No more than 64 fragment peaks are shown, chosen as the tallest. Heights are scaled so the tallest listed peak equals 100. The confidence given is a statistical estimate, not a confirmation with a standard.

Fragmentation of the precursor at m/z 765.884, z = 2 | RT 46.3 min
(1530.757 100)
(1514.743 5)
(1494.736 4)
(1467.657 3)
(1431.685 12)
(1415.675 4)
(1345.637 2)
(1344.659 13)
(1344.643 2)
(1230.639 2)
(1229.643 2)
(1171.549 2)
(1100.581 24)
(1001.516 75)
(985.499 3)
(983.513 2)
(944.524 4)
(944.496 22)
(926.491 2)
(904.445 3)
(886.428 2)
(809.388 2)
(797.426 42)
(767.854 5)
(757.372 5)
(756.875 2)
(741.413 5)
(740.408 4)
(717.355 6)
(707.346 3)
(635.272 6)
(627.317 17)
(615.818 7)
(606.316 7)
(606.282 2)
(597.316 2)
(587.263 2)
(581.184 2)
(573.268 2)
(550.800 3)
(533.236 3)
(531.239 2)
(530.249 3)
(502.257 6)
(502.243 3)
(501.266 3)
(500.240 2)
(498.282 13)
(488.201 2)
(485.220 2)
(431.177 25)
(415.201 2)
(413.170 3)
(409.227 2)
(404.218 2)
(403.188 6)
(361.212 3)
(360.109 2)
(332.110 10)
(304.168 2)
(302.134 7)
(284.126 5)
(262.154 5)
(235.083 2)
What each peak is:
262.154 → y2 +SR
361.212 → y3 +V
498.282 → y4 +H
627.317 → y5 +E
740.408 → y6 +L
797.426 → y7 +G
944.496 → y8 +F
1001.516 → y9 +G
501.266 → y9++
1100.581 → y10 +V
550.800 → y10++
1229.643 → y11 +E
1344.659 → y12 +D
1431.685 → y13 +S
302.134 → b3 +VSD
431.177 → b4 +E
530.249 → b5 +V
587.263 → b6 +G
904.445 → b9 +FGL
926.491 → y8-H2O
983.513 → y9-H2O
606.316 → y11-H2O++
707.346 → y13-H2O++
284.126 → b3-H2O
413.170 → b4-H2O
886.428 → b9-H2O
756.875 → p-H2O++
757.372 → p-NH3++
1530.757 → p
304.168 → int VGF
332.110 → int SDE
1230.639 → y11 isotope
Call: VSDEVGFGLEHVSR (99%)
Modifications: none
Molecular formula: C66H103N19O23
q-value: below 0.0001
Species: Homo sapiens
Observed mass: 1529.753 Da

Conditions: The sample is from Homo sapiens. Protein cleavage by trypsin. These spectra were measured on timsTOF Pro.